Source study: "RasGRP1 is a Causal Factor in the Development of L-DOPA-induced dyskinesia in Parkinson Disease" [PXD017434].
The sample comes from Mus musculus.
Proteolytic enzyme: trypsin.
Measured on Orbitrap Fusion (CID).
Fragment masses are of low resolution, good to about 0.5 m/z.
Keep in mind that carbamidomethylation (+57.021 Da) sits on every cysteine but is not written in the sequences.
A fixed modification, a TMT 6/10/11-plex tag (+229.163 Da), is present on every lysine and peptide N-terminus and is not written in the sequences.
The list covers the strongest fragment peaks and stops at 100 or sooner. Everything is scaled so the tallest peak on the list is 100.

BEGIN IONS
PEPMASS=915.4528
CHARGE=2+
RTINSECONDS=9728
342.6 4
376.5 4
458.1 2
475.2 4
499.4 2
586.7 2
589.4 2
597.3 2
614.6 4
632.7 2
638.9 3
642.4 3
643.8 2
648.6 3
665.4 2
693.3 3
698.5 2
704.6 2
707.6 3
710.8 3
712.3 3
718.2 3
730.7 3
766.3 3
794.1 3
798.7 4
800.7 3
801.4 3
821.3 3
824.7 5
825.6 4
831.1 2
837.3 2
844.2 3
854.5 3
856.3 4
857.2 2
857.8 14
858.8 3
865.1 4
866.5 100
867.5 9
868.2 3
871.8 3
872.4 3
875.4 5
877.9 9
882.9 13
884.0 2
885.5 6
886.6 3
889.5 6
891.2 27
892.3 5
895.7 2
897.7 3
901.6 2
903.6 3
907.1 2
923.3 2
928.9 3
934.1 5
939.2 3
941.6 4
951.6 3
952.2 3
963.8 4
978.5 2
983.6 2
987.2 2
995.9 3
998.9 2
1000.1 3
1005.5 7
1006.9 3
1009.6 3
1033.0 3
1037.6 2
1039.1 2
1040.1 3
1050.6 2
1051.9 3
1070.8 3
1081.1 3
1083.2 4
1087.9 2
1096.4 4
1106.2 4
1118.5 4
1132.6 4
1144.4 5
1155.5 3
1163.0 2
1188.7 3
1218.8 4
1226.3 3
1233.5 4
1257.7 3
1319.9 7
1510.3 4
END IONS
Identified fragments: 499.4: b3-H3PO4, 597.3: b3, 693.3: y6, 712.3: b4, 821.3: y7, 866.5: precursor-H3PO4 2+, 1005.5: y9, 1118.5: y10
ID: TVS(+79.97)DLALQNAFGER
Probability: 75%
Competing matches: T(+79.97)VSDLALQNAFGER, 15%
The doubt is over which residue is modified.
Protein: Prickle-like protein 2 (Prickle2, Q80Y24)
Protein positions: 752-765
Precursor neutral mass: 1828.891 Da